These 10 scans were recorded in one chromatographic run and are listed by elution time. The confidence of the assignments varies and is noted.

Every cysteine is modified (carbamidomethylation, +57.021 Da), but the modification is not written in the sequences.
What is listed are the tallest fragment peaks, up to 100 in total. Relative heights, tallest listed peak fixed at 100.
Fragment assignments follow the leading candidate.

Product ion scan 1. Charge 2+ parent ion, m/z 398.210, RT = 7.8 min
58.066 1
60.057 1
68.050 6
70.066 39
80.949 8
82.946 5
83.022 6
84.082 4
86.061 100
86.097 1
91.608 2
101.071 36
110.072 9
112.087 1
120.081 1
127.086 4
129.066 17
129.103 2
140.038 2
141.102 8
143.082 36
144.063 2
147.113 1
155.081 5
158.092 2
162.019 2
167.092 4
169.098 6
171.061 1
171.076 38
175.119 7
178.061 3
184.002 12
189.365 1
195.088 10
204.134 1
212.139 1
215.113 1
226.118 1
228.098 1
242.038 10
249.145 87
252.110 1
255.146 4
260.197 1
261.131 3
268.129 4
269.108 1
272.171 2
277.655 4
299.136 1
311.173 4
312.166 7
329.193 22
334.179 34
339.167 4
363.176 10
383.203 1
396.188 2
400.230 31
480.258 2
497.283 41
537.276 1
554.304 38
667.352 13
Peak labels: 175.119 -> y1 +R, 272.171 -> y2 +P, 329.193 -> y3 +G, 400.230 -> y4 +A, 497.283 -> y5 +P, 249.145 -> y5(2+), 554.304 -> y6 +G, 277.655 -> y6(2+), 667.352 -> y7 +P(ox), 334.179 -> y7(2+), 129.066 -> b2 +GA, 299.136 -> b4 +P(ox)G, 396.188 -> b5 +P, 158.092 -> y1-17, 255.146 -> y2-17, 312.166 -> y3-17, 383.203 -> y4-17, 480.258 -> y5-17, 537.276 -> y6-17, 101.071 -> a2, 127.086 -> GP-28 internal, 141.102 -> PA-28 internal, 143.082 -> P(ox)G-28 internal, 155.081 -> GP internal, 169.098 -> PA internal, 171.076 -> P(ox)G internal, 226.118 -> GPA internal, 268.129 -> P(ox)GP internal, 339.167 -> AP(ox)GP internal, 70.066 -> Imm-P, 112.087 -> Imm-R-17
Likeliest peptide: GAP(ox)GPAGPR 90%
Monoisotopic mass: 794.4035 Da
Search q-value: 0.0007
From protein: Collagen alpha-1(III) chain (COL3A1, P02461)
Position in protein: 510-518

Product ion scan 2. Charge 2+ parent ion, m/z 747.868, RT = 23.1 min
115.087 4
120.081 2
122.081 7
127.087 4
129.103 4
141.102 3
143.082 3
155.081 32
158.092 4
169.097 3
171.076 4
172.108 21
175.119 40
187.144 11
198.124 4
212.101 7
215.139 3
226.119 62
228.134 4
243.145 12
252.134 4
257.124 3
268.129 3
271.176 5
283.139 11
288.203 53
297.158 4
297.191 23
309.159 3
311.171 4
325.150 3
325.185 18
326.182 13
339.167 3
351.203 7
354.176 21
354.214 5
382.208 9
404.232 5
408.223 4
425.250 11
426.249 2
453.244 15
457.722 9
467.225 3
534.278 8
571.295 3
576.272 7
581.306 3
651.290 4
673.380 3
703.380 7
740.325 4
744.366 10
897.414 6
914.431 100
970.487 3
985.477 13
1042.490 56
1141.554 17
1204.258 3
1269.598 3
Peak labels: 175.119 -> y1 +R, 576.272 -> y6, 744.366 -> y8 +PA, 914.431 -> y10 +P(ox)G, 457.722 -> y10(2+), 985.477 -> y11 +A, 1042.490 -> y12 +G, 1141.554 -> y13 +V, 226.119 -> b3 +GAP, 283.139 -> b4 +G, 354.176 -> b5 +A, 453.244 -> b6 +V, 581.306 -> b8 +GA, 158.092 -> y1-17, 897.414 -> y10-17, 198.124 -> a3, 326.182 -> a5, 425.250 -> a6, 127.087 -> PG-28 internal, 141.102 -> AP-28 internal, 143.082 -> P(ox)G-28 internal, 155.081 -> PG internal, 169.097 -> AP internal, 171.076 -> P(ox)G internal, 228.134 -> GAV internal, 268.129 -> P(ox)GP internal, 297.158 -> APGA internal, 325.185 -> PGAV internal, 339.167 -> AP(ox)GP internal, 382.208 -> PGAVG internal, 467.225 -> P(ox)GPAGA internal
Likeliest peptide: GAPGAVGAP(ox)GPAGATGDR 70%

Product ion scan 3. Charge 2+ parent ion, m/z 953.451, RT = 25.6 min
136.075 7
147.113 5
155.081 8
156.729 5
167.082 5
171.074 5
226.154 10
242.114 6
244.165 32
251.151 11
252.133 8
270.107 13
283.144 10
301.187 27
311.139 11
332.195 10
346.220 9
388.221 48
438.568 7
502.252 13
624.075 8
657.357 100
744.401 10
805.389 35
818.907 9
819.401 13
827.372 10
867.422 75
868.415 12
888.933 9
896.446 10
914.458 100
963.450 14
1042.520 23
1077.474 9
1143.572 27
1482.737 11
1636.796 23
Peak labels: 147.113 -> y1 +K, 244.165 -> y2 +P, 301.187 -> y3 +G, 388.221 -> y4 +S, 657.357 -> y7 +P(ox)GV, 744.401 -> y8 +S, 914.458 -> y10 +P(ox)G, 1042.520 -> y12 +GA, 1143.572 -> y13 +T, 1482.737 -> y17, 1636.796 -> y19 +PG, 818.907 -> y19(2+), 867.422 -> y20(2+) +P, 270.107 -> b3 +DGP, 226.154 -> y2-18, 896.446 -> y10-18, 242.114 -> a3, 155.081 -> GP internal, 252.133 -> GPP internal
Likeliest peptide: DGPPGPAGNTGAP(ox)GSP(ox)GVSGPK 70%

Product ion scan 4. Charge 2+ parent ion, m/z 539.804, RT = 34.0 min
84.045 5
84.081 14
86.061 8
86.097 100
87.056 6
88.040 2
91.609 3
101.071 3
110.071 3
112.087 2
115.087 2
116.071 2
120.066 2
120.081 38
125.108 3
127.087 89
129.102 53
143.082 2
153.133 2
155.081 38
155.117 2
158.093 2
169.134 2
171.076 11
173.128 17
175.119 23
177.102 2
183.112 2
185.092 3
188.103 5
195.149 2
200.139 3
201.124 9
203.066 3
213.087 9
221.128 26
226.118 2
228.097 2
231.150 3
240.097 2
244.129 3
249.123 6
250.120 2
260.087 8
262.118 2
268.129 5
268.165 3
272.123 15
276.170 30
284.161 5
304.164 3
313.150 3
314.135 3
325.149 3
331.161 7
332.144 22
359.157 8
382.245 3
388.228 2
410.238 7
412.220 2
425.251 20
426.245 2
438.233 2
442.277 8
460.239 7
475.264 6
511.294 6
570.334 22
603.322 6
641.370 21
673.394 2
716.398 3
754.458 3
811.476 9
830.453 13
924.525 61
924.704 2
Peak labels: 175.119 -> y1 +R, 442.277 -> y4 +PGL, 570.334 -> y6 +GA, 641.370 -> y7 +A, 754.458 -> y8 +L, 811.476 -> y9 +G, 924.525 -> y10 +P(ox), 511.294 -> y11(2+) +P, 155.081 -> b2 +GP, 268.129 -> b3 +P(ox), 325.149 -> b4 +G, 438.233 -> b5 +L, 158.093 -> y1-17, 425.251 -> y4-17, 250.120 -> b3-18, 127.087 -> a2, 410.238 -> a5, 143.082 -> P(ox)G-28 internal, 171.076 -> P(ox)G internal, 226.118 -> GAP internal, 268.165 -> PGL internal, 284.161 -> P(ox)GL internal, 412.220 -> P(ox)GLAG internal, 86.097 -> Imm-L/I, 112.087 -> Imm-R-17
Likeliest peptide: GPP(ox)GLAGAPGLR 90%
Monoisotopic mass: 1077.5931 Da
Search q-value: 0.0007
From protein: Collagen alpha-1(III) chain (COL3A1, P02461)
Position in protein: 684-695

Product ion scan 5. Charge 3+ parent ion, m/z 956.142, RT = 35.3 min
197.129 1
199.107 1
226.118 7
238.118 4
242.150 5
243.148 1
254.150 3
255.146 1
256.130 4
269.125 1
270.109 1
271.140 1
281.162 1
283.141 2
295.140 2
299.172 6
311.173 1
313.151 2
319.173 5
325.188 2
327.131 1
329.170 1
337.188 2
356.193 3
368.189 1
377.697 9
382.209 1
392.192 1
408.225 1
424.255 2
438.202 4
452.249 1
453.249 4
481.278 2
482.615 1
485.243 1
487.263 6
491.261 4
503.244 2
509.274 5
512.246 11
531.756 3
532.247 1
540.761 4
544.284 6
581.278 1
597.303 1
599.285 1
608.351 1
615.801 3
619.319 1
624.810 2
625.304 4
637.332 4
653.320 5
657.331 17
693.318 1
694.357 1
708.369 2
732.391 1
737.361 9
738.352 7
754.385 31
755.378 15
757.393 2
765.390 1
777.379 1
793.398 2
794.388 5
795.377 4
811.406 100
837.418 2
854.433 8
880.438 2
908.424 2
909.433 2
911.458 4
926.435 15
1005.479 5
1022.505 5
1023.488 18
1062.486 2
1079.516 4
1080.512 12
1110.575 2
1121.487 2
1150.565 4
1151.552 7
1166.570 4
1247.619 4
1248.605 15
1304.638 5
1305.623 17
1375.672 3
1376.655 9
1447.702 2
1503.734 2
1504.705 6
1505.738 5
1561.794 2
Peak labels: 487.263 -> y5, 544.284 -> y6 +G, 657.331 -> y7 +P(ox), 329.170 -> y7(2+), 754.385 -> y8 +P, 377.697 -> y8(2+), 811.406 -> y9 +G, 1248.605 -> b14, 624.810 -> b14(2+), 1376.655 -> b16 +AG, 1447.702 -> b17 +A, 243.148 -> y3-18, 737.361 -> y8-17, 793.398 -> y9-18, 794.388 -> y9-17, 765.390 -> y18-18(2+), 615.801 -> b14-18(2+)
Likeliest peptide: GDAGAP(ox)GERGPPGLAGAPGLRGGAGPP(ox)GPEGGK 20%; alternatively GDAGAPGERGPP(ox)GLAGAPGLRGGAGPP(ox)GPEGGK 20%
The site of the modification is ambiguous.

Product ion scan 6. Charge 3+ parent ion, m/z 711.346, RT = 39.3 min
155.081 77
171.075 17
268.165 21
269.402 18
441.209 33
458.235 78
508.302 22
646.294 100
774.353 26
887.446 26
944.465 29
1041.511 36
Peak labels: 458.235 -> y4, 646.294 -> y6 +GM, 774.353 -> y7 +Q, 887.446 -> y8 +L, 944.465 -> y9 +G, 1041.511 -> y10 +P, 441.209 -> y4-17, 155.081 -> GP internal, 171.075 -> P(ox)G internal, 268.165 -> PGL internal
Likeliest peptide: GAAGPP(ox)GPP(ox)GAAGTPGLQGMPGER 30%

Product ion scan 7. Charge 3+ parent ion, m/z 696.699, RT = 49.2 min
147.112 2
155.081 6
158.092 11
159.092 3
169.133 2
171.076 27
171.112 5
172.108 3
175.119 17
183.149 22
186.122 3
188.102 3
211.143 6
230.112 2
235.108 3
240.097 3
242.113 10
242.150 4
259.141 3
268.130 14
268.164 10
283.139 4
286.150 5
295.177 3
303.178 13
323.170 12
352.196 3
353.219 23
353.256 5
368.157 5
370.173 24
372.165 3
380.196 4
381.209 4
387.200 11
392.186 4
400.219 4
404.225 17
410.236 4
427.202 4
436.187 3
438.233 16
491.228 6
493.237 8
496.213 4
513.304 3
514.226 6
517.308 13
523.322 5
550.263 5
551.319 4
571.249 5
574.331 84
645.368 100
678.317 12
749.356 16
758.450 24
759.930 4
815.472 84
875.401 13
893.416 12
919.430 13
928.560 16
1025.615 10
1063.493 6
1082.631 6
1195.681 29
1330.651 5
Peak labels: 175.119 -> y1 +R, 303.178 -> y3 +GA, 404.225 -> y4 +T, 517.308 -> y5 +I, 574.331 -> y6 +G, 645.368 -> y7 +A, 758.450 -> y8 +I, 815.472 -> y9 +G, 928.560 -> y10 +L, 1025.615 -> y11 +P, 513.304 -> y11(2+), 1082.631 -> y12 +G, 1195.681 -> y13 +P(ox), 514.226 -> b6, 571.249 -> b7 +G, 893.416 -> b11, 1063.493 -> b13 +P(ox)G, 1330.651 -> b16 +PLG, 158.092 -> y1-17, 286.150 -> y3-17, 387.200 -> y4-17, 240.097 -> b3-18, 368.157 -> b5-18, 496.213 -> b6-18, 875.401 -> b11-18, 230.112 -> a3, 155.081 -> GP internal, 171.076 -> P(ox)G internal, 171.112 -> LG internal, 183.149 -> PL-28 internal, 211.143 -> PL internal, 242.113 -> P(ox)GA internal, 242.150 -> GIA internal, 268.130 -> P(ox)GP internal, 268.164 -> GPL internal, 283.139 -> QGP internal, 323.170 -> PPGA internal, 370.173 -> P(ox)GAQ internal, 380.196 -> QGPP internal, 438.233 -> P(ox)GPLG internal, 551.319 -> P(ox)GPLGI internal
Likeliest peptide: GSP(ox)GAQGPPGAP(ox)GPLGIAGITGAR 75%

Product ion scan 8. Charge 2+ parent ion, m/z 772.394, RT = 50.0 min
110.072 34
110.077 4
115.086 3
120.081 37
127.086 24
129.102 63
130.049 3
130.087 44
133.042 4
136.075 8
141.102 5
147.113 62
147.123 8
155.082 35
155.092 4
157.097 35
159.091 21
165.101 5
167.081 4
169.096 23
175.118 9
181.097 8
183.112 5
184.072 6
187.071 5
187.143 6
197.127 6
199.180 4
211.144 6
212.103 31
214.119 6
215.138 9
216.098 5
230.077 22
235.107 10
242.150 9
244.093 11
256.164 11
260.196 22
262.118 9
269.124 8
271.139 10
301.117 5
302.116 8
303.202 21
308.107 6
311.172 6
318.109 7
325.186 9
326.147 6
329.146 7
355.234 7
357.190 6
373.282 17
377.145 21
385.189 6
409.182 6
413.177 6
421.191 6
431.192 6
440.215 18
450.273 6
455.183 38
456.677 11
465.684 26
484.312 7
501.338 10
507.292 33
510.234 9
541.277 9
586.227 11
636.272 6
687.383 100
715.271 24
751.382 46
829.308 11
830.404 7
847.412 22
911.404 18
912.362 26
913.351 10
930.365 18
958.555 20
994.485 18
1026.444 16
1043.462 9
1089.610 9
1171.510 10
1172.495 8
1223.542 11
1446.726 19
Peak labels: 147.113 -> y1 +K, 260.196 -> y2 +I, 373.282 -> y3 +L, 501.338 -> y4 +Q, 958.555 -> y8, 1089.610 -> y9 +M, 1446.726 -> y14, 155.082 -> b2 +PG, 212.103 -> b3 +G, 269.124 -> b4 +G, 326.147 -> b5 +G, 455.183 -> b6 +E, 586.227 -> b7 +M, 715.271 -> b8 +E, 829.308 -> b9 +N, 930.365 -> b10 +T, 1043.462 -> b11 +L, 1171.510 -> b12 +Q, 129.102 -> y1-18, 130.087 -> y1-17, 484.312 -> y4-17, 912.362 -> b10-18, 127.086 -> a2, 244.093 -> GGE internal, 355.234 -> LQL internal
Likeliest peptide: PGGGGEMENTLQLIK 99%
Monoisotopic mass: 1542.7712 Da
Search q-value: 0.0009
From protein: Olfactomedin-like protein 3 (OLFML3, Q9NRN5)
Position in protein: 229-243

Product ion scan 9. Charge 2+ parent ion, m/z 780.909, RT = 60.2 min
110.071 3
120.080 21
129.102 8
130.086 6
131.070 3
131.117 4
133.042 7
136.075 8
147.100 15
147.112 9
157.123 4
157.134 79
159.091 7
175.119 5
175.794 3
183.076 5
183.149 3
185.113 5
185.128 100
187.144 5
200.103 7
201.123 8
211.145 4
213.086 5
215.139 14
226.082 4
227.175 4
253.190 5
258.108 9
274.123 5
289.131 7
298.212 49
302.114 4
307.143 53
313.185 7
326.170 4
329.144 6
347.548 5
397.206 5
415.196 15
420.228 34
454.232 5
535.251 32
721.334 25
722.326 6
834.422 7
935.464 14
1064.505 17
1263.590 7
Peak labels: 147.112 -> y1 +K, 307.143 -> y2 +C, 420.228 -> y3 +L, 535.251 -> y4 +D, 721.334 -> y5 +W, 834.422 -> y6 +L, 935.464 -> y7 +T, 1064.505 -> y8 +E, 1263.590 -> y10 +AQ, 185.128 -> b2 +AL, 298.212 -> b3 +L, 129.102 -> y1-18, 130.086 -> y1-17, 289.131 -> y2-18, 157.134 -> a2, 187.144 -> TL-28 internal, 200.103 -> AQ internal, 215.139 -> TL internal, 227.175 -> LL internal, 258.108 -> QE internal, 274.123 -> LC internal, 302.114 -> WD internal, 313.185 -> LAQ internal, 329.144 -> AQE internal, 415.196 -> LWD internal, 133.042 -> Imm-C(cam), 159.091 -> Imm-W
Likeliest peptide: ALLAQETLWDLCK 99%
Monoisotopic mass: 1559.8018 Da
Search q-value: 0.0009
From protein: Protein FAM180B (FAM180B, Q6P0A1)
Position in protein: 149-161

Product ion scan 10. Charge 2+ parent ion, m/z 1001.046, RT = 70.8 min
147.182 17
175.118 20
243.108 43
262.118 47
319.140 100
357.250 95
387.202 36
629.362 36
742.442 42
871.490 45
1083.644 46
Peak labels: 357.250 -> y3 +PLK, 629.362 -> y6 +GTN, 742.442 -> y7 +L, 871.490 -> y8 +E, 1083.644 -> y10 +VI, 262.118 -> b2 +FN, 319.140 -> b3 +G, 243.108 -> NQ internal
Likeliest peptide: FNGLNQMIVIELGTNPLK 90%
Monoisotopic mass: 2000.0765 Da
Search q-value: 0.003
From protein: Decorin (DCN, P07585)
Position in protein: 170-187

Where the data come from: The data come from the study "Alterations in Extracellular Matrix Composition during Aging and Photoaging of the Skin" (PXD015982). The sample was sourced from Homo sapiens. The study examines how intrinsic aging and photoaging change the proteomic composition of the human dermal extracellular matrix. Skin from six donors in two groups (likely young and aged) was sampled at the hip, the inner arm (sun-protected) and the forearm (sun-exposed). Each sample was split into sequential cellular, soluble ECM and insoluble ECM fractions, which were analysed separately. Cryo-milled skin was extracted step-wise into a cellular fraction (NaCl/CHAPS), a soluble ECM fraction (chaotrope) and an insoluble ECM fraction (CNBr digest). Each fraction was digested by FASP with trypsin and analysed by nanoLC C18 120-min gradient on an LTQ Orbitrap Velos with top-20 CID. Sample details: material: skin, inner arm (sun-protected); extract: cellular fraction (NaCl/CHAPS). Proteolysis was carried out with trypsin. Tandem mass spectra were obtained on LTQ Orbitrap Velos.